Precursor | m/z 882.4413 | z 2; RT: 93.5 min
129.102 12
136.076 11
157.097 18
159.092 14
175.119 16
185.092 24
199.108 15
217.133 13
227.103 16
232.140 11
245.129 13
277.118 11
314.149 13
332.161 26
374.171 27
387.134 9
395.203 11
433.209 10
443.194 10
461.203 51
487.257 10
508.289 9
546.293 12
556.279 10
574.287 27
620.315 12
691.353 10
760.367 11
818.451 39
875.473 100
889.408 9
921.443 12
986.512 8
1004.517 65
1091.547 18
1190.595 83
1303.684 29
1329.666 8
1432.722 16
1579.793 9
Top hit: SPFELWEGPGGVLYGR
Confidence: 0.99
Mods: none; Precursor error: +0.1 ppm; Explained intensity: 87%; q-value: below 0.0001; Protein: Peptidase homolog, M20 family (MXAN_0255, Q1DFN7); Location: 107-122; Taxon: Myxococcus xanthus; Stretches of unproven order: S1-P2, P9-V12
Peak labels: 875.473: y9, 1190.595: y11, 1004.517: y10, 461.203: b4, 818.451: y8, 1303.684: y12, 574.287: b5, 374.171: PFE internal, 332.161: b3, 185.092: b2, 157.097: a2, 1432.722: y13, 175.119: y1, 159.092: imm. W, 314.149: b3-18, 217.133: PF-28 internal, 245.129: PF internal, 546.293: a5, 232.140: y2, 277.118: FE internal, 760.367: b6, 395.203: y3, 136.076: imm. Y, 487.257: PFEL internal, 556.279: b5-18, 433.209: a4, 443.194: b4-18, 889.408: b7, 508.289: y4, 1579.793: y14, 986.512: y10-18

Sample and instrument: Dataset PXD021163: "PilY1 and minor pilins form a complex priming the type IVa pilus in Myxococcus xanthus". The biological material was derived from Myxococcus xanthus DK 1622. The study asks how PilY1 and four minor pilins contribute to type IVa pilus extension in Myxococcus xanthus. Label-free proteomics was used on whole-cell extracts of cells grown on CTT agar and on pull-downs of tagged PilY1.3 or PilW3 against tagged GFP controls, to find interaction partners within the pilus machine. Recorded for this sample: strain: DK1622 derivative. Proteins were cut into peptides with trypsin. Mass spectrometer used: Q Exactive.